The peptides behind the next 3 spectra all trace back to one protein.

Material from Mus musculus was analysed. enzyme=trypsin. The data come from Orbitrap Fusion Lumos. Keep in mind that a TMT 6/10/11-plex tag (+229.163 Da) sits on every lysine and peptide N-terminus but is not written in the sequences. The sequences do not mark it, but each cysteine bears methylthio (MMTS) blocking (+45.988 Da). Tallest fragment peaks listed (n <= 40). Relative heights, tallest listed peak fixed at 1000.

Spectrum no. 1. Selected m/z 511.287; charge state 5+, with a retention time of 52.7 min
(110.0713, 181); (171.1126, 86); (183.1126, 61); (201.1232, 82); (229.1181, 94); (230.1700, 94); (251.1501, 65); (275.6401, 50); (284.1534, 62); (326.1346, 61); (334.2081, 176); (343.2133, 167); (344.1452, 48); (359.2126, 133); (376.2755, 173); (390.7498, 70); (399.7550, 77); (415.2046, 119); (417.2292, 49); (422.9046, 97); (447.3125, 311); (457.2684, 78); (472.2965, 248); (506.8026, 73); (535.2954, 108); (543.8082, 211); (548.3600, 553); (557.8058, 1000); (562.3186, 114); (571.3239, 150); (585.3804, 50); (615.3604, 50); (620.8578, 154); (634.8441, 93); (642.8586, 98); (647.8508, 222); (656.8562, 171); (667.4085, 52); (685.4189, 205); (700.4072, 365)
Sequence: EILDSRGNPTVEVDLHTAK
How sure: 0.99
Annotation:
376.2755,y1
447.3125,y2
548.3600,y3
685.4189,y4
343.2133,y4 2+
399.7550,y5 2+
457.2684,y6 2+
506.8026,y7 2+
571.3239,y8 2+
620.8578,y9 2+
359.2126,b1
472.2965,b2
585.3804,b3
700.4072,b4
557.8058,b8 2+
656.8562,b10 2+
667.4085,y4-H2O
334.2081,y4-H2O 2+
390.7498,y5-H2O 2+
562.3186,y8-H2O 2+
647.8508,b10-H2O 2+
183.1126,internal-TV-H2O
201.1232,internal-TV
229.1181,internal-LD
251.1501,internal-LH
326.1346,internal-EVD-H2O
344.1452,internal-EVD
415.2046,internal-SRGN
110.0713,imm(H)
230.1700,intact tag

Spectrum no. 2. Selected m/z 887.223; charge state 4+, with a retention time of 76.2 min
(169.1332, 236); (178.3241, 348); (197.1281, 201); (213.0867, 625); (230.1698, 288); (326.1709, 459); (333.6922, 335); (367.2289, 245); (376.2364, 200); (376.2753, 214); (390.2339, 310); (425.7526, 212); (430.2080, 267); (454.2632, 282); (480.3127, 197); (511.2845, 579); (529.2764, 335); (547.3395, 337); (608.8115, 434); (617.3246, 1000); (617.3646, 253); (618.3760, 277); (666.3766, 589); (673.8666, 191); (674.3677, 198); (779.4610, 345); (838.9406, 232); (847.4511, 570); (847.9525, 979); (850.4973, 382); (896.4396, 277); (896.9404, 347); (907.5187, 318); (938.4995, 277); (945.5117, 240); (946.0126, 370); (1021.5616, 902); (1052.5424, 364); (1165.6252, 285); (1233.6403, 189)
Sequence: HIADLAGNPDLVLPVPAFNVINGGS[Phospho]HAGNK
How sure: 0.99
Annotation:
376.2753,y1
547.3395,y3
618.3760,y4
896.4396,y15 2+
367.2289,b1
480.3127,b2
666.3766,b4
333.6922,b4 2+
779.4610,b5
390.2339,b5 2+
850.4973,b6
425.7526,b6 2+
907.5187,b7
454.2632,b7 2+
1021.5616,b8
511.2845,b8 2+
1233.6403,b10
617.3246,b10 2+
673.8666,b11 2+
938.4995,y8-H3PO4
1052.5424,y9-H3PO4
1165.6252,y10-H3PO4
847.4511,y15-H3PO4 2+
945.5117,y17-H3PO4 2+
608.8115,b10-NH3 2+
169.1332,internal-PV-CO
197.1281,internal-PV
213.0867,internal-PD
326.1709,internal-PDL
430.2080,internal-PAFN
529.2764,internal-PAFNV
230.1698,intact tag
674.3677,b11 2+ isotope
847.9525,y15-H3PO4 2+ isotope
896.9404,y15 2+ isotope
946.0126,y17-H3PO4 2+ isotope

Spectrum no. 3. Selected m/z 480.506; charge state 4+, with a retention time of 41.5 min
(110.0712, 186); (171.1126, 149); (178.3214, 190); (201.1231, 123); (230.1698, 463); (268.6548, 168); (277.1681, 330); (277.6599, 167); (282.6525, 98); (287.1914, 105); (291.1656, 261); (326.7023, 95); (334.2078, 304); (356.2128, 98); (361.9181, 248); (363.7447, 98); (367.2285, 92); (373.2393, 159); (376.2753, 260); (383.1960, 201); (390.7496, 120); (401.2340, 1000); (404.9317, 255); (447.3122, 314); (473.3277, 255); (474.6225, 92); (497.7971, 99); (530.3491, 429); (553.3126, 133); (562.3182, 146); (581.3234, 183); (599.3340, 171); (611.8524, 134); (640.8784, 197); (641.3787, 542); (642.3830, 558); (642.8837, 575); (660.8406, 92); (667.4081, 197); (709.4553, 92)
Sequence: GNPTVEVDLHT[Phospho]AK
How sure: 0.99
Annotation:
376.2753,y1
447.3122,y2
383.1960,y4 2+
660.8406,y9 2+
287.1914,b1
401.2340,b2
599.3340,b4
530.3491,y3-H3PO4
667.4081,y4-H3PO4
334.2078,y4-H3PO4 2+
390.7496,y5-H3PO4 2+
497.7971,y7-H3PO4 2+
562.3182,y8-H3PO4 2+
611.8524,y9-H3PO4 2+
581.3234,b4-H2O
373.2393,a2
201.1231,internal-TV
110.0712,imm(H)
230.1698,intact tag

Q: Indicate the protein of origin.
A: Beta-enolase (Eno3, P21550).

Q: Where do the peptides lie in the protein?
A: EILDSRGNPTVEVDLHTAK (10-28), GNPTVEVDLHTAK (16-28), HIADLAGNPDLVLPVPAFNVINGGSHAGNK (133-162).

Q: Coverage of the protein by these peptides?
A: 11%, that is 49 of 434 residues.